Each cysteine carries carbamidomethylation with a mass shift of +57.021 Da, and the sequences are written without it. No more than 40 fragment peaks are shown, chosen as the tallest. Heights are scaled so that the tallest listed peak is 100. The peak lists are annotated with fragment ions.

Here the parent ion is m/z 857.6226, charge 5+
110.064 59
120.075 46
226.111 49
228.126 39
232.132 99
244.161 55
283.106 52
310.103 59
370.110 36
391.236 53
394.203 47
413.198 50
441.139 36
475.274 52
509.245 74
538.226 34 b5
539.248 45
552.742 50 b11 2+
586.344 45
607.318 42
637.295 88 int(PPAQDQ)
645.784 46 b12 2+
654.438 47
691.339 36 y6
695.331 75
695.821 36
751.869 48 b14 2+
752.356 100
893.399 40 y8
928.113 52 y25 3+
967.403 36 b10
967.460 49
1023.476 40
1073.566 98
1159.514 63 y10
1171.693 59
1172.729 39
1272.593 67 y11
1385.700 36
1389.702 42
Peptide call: DGHLDGSEVGHWVLPPAQDQPLVEANHLLHESDTDKDGR (0.60); or anything else (0.40)
Neutral mass: 4283.077 Da

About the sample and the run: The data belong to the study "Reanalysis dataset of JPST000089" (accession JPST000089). Sampled organism(s): Homo sapiens. The sample: strain: TIG-120; material: dermal fibroblast cells. The digestion used trypsin. The data come from TripleTOF 5600.